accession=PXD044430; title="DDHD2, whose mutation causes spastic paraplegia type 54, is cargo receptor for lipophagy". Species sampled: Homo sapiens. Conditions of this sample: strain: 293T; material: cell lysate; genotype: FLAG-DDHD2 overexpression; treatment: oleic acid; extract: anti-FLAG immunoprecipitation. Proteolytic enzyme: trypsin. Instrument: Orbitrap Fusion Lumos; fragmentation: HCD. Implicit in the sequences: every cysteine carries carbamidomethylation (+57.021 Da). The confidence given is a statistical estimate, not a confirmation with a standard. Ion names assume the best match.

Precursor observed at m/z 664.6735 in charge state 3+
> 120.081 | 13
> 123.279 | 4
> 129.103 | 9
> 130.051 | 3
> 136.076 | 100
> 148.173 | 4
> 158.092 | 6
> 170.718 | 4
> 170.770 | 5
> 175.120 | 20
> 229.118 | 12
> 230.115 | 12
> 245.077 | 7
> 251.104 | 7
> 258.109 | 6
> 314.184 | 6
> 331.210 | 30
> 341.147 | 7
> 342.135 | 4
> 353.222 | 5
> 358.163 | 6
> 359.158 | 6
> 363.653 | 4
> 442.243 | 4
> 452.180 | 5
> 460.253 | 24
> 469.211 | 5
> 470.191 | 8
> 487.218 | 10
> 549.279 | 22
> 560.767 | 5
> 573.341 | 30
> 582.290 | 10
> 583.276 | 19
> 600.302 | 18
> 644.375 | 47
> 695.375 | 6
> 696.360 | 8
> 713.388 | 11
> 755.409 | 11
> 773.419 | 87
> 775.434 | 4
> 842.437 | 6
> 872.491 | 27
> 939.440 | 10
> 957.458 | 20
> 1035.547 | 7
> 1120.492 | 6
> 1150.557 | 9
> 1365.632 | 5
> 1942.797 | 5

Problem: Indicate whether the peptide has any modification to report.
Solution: No reportable modification.

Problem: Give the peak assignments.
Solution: 175.120 = y1 +R, 331.210 = y3 +GV, 460.253 = y4 +E, 573.341 = y5 +I, 644.375 = y6 +A, 773.419 = y7 +E, 872.491 = y8 +V, 1035.547 = y9 +Y, 258.109 = b2 +QE, 359.158 = b3 +T, 487.218 = b4 +Q, 600.302 = b5 +L, 713.388 = b6 +L, 842.437 = b7 +E, 957.458 = b8 +D, 158.092 = y1-NH3, 314.184 = y3-NH3, 442.243 = y4-H2O, 755.409 = y7-H2O, 341.147 = b3-H2O, 342.135 = b3-NH3, 469.211 = b4-H2O, 470.191 = b4-NH3, 582.290 = b5-H2O, 583.276 = b5-NH3, 695.375 = b6-H2O, 696.360 = b6-NH3, 939.440 = b8-H2O, 230.115 = a2, 229.118 = internal-VE, 245.077 = internal-ED, 358.163 = internal-LED, 136.076 = Y immonium

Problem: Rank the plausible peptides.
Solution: {"QETQLLEDYVEAIEGVR": "very high, 99%"}